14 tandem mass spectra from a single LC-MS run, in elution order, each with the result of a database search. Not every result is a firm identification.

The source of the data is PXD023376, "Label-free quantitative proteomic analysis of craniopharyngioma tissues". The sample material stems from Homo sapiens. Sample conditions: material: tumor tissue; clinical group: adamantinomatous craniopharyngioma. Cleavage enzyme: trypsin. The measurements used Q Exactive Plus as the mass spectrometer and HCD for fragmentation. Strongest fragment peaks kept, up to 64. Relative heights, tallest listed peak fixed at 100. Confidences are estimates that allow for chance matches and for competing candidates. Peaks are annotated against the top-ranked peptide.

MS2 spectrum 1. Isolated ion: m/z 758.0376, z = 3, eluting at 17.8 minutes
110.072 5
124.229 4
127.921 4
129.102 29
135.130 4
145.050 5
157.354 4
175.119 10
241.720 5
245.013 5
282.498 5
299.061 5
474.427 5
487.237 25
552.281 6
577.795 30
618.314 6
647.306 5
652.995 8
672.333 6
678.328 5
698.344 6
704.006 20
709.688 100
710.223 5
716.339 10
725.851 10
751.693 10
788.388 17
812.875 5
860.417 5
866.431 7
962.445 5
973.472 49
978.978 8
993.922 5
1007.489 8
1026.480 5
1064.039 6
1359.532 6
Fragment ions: no assignments
Candidate sequences: no peptide assigned

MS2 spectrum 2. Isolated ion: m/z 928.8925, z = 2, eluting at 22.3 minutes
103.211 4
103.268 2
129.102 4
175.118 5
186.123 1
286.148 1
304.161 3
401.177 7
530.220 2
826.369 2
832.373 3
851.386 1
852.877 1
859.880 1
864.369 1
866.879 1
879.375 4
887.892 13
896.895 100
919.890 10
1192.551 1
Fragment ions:
y1+	175.118
y15++	864.369
b2+	286.148
b3+	401.177
b4+	530.220
b8+	826.369
y15-CH4SO++	832.373
prec-CH4SO++	896.895
prec-H2O++	919.890
Candidate sequences: {"ERDEAGPAPPC[+57.0215]MM[+15.9949]HSR": "45%", "ERDEAGPAPPC[+57.0215]M[+15.9949]MHSR": "45%"}
Same sequence; the site is what is uncertain.

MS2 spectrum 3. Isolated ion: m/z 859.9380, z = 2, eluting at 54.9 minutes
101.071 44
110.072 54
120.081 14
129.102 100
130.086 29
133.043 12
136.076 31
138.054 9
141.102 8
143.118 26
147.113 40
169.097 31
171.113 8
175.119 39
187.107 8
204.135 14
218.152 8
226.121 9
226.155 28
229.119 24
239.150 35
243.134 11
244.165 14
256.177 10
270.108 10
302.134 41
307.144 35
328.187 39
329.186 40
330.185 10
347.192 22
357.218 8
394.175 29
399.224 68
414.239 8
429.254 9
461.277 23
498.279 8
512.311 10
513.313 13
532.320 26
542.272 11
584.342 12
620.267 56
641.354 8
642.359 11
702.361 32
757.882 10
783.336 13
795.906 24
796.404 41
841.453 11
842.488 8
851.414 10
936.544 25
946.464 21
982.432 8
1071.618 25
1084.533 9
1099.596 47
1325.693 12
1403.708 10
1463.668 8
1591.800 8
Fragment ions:
y1+	147.113
y2+	307.144
y3+	394.175
y5+	620.267
y6+	783.336
y8+	982.432
b2+	256.177
b8+	936.544
b9+	1099.596
b11+	1325.693
y1-H2O+	129.102
y1-NH3+	130.086
b2-NH3+	239.150
prec-NH3++	851.414
imm. Q	101.071
imm. C(cam)	133.043
imm. Y	136.076
Candidate sequences: {"VRPWVVAQYPESC[+57.0215]K": "99%"}
Modified residues: carbamidomethylation on C13
Error: +0.3 ppm
Share of listed intensity explained: 38%
Residues whose order the peaks leave open: V1-R2, P3-V6, A7-Q8, P10-E11

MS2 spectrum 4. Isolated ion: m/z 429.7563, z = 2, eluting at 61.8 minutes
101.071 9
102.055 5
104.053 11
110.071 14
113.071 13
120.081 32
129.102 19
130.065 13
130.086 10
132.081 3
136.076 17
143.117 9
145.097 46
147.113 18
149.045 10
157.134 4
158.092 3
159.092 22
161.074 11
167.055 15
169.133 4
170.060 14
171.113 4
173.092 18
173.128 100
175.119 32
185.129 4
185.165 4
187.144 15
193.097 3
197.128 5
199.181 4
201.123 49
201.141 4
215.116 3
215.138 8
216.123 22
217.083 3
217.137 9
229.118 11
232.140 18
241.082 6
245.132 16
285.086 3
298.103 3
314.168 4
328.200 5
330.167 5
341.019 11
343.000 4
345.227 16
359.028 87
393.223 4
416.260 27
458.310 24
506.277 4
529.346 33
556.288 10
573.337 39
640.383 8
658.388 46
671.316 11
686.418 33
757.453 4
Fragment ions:
y1+	175.119
y2+	232.140
y3+	345.227
y4+	458.310
y5+	573.337
y6+	686.418
y7+	757.453
b2+	173.092
y1-NH3+	158.092
y2-NH3+	215.116
y3-NH3+	328.200
a2+	145.097
Candidate sequences: {"TAIDLIGR": "98%"}
Modified residues: none
Error: +1.1 ppm
Share of listed intensity explained: 24%
Residues whose order the peaks leave open: none
Probable co-eluting peptide: SLELAIGR (2+, m/z 429.76): b2+ 201.123, b3+ 330.167, y4+ 416.260, y5+ 529.346, y6+ 658.388

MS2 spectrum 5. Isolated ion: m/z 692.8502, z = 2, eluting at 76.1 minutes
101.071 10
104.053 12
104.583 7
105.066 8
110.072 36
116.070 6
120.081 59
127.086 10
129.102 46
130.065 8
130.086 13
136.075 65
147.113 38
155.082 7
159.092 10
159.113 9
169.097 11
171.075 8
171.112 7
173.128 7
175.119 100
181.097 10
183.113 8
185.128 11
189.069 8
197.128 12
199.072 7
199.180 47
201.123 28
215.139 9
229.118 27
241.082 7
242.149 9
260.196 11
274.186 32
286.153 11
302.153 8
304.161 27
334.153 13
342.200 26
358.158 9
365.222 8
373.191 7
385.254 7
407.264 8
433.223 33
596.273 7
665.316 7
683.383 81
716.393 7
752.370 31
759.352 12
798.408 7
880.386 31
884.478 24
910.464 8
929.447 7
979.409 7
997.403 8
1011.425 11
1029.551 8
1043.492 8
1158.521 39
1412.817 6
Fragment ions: no assignments
Candidate sequences: unknown

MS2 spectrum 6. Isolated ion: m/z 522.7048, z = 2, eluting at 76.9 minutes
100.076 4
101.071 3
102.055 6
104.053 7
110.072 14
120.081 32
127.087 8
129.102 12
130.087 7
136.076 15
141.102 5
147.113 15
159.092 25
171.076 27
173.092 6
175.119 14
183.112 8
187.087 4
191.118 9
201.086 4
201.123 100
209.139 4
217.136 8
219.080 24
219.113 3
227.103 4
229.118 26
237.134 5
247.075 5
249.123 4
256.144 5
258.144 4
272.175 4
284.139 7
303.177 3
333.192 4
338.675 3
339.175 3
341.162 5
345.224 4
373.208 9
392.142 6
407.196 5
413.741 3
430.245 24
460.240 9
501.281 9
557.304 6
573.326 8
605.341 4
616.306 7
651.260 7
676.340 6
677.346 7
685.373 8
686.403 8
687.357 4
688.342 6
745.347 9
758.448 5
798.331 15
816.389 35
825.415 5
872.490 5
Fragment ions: no assignments
Candidate sequences: not identified

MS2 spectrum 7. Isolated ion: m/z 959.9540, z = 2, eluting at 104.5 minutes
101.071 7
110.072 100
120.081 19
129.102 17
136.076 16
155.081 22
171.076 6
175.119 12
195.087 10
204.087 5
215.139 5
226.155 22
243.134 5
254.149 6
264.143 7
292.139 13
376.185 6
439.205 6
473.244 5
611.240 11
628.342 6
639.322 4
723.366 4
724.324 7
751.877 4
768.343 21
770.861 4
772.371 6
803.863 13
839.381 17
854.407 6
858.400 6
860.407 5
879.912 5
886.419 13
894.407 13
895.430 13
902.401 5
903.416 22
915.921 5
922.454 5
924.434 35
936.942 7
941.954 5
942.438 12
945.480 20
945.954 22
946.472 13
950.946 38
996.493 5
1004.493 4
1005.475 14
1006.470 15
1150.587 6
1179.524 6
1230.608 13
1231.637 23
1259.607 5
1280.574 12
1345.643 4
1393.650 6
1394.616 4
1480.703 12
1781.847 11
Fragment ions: no assignments
Candidate sequences: no reliable match

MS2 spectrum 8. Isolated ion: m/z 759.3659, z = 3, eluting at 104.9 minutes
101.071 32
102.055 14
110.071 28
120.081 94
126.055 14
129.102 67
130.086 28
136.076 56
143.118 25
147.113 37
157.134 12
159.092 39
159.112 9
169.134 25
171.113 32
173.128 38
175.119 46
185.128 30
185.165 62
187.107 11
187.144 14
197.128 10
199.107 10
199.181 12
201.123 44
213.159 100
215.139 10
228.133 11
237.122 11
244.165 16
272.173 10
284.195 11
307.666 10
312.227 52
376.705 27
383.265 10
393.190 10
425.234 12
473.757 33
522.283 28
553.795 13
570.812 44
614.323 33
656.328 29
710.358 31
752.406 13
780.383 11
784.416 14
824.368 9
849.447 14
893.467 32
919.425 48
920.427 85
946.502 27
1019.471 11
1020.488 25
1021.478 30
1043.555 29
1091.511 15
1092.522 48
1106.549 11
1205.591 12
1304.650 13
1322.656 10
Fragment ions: no assignments
Candidate sequences: unassigned

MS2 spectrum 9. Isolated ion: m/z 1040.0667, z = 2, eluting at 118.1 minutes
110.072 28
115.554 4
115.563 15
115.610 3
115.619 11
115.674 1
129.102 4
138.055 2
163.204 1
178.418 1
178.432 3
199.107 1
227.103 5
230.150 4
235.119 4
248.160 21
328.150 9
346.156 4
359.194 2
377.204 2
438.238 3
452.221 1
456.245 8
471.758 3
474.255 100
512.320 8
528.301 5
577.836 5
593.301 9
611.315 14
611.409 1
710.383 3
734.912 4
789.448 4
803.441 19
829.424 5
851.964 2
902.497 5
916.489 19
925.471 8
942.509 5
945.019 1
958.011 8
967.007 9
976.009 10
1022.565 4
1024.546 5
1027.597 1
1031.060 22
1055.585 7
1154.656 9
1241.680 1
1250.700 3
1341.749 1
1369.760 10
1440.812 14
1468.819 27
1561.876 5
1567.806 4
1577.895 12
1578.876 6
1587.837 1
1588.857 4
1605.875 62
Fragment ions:
y2+	248.160
y3+	377.204
y4+	474.255
y5+	611.315
y6+	710.383
y8+	925.471
y9+	1024.546
y11+	1250.700
y14+	1567.806
b4+	512.320
b7+	829.424
b8+	942.509
b9+	1055.585
b9++	528.301
b10+	1154.656
b10++	577.836
b11+	1241.680
b12+	1369.760
b13+	1468.819
b13++	734.912
b14+	1605.875
b14++	803.441
b15++	851.964
b16++	916.489
b17++	967.007
y1-H2O+	129.102
y2-H2O+	230.150
y3-H2O+	359.194
y4-H2O+	456.245
y5-H2O+	593.301
b14-NH3+	1588.857
b17-H2O++	958.011
a9+	1027.597
a12+	1341.749
prec-H2O++	1031.060
int. PE-CO	199.107
int. PE	227.103
int. HP	235.119
int. PET	328.150
int. SQVH	452.221
imm. H	110.072
Candidate sequences: {"RLLEGMELIVSQVHPETK": "99%"}
Modified residues: none
Error: -0.3 ppm
Share of listed intensity explained: 81%
Residues whose order the peaks leave open: R1-E4, G5-E7

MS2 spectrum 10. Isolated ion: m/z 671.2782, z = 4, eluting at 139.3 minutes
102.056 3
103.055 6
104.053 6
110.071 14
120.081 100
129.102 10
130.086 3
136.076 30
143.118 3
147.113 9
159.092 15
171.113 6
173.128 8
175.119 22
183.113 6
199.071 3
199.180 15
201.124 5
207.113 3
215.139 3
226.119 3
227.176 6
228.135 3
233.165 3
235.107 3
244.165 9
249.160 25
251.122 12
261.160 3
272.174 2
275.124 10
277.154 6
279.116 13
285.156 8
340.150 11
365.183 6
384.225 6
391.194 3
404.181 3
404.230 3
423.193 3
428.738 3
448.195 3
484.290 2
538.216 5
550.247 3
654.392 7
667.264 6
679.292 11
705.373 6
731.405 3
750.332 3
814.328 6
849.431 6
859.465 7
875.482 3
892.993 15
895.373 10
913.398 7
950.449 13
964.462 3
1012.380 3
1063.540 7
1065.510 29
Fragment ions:
y1+	147.113
y3+	423.193
y4+	538.216
y5+	667.264
y6+	814.328
b2+	275.124
b4+	550.247
b5+	679.292
b5++	340.150
b7+	913.398
y1-H2O+	129.102
y1-NH3+	130.086
y6-CH4SO+	750.332
b3-H2O+	404.181
b7-H2O+	895.373
b7-H2O++	448.195
int. GGL	228.135
int. GGGL	285.156
imm. E	102.056
imm. M	104.053
imm. H	110.071
imm. F	120.081
Candidate sequences: {"HHFQEFSFGGGLFDDM[+15.9949]FEDM[+15.9949]EK": "90%"}
Modified residues: oxidation on M16 and oxidation on M20
Error: -0.1 ppm
Share of listed intensity explained: 41%
Residues whose order the peaks leave open: F3-Q4, F6-S7, F8-M16, M20-E21

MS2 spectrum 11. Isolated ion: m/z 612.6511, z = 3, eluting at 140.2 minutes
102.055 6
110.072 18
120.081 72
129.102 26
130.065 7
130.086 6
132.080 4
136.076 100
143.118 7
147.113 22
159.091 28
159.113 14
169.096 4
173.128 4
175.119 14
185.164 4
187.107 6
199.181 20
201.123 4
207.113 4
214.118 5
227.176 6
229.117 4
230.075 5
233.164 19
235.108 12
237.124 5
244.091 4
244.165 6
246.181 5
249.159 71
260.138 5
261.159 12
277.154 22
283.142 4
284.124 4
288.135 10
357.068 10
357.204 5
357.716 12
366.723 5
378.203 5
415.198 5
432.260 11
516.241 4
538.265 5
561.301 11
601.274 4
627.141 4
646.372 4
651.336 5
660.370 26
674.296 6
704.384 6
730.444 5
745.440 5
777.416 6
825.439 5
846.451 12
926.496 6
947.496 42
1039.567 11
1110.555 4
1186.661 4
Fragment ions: no assignments
Candidate sequences: not identified

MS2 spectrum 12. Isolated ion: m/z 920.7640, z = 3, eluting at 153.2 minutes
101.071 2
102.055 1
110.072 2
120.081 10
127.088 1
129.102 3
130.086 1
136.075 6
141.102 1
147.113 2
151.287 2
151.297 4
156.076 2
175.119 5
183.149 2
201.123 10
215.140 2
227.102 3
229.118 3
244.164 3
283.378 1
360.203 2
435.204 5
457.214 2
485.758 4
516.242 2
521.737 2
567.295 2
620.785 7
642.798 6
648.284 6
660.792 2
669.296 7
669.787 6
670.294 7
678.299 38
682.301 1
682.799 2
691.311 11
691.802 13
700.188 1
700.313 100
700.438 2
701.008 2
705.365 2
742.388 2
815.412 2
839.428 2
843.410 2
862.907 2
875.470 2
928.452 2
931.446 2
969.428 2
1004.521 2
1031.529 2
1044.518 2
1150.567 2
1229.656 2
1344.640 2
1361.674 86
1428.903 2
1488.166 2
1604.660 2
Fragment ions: no assignments
Candidate sequences: none found

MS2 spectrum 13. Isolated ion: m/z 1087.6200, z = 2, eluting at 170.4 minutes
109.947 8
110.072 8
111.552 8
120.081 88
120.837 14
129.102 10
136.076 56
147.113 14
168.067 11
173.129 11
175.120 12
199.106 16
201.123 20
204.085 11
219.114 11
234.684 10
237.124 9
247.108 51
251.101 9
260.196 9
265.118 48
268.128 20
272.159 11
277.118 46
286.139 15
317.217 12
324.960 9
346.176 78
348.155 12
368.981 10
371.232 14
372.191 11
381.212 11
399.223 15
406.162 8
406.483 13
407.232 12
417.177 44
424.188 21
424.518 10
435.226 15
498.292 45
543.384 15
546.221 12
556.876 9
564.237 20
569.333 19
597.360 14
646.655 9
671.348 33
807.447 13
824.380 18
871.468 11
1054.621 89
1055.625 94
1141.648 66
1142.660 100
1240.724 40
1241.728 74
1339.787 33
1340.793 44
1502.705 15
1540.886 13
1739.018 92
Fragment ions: no assignments
Candidate sequences: no peptide assigned

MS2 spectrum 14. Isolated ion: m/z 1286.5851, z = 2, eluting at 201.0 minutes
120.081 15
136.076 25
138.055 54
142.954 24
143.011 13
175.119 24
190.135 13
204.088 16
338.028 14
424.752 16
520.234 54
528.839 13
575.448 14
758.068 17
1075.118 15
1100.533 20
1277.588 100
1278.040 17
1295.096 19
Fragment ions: no assignments
Candidate sequences: unassigned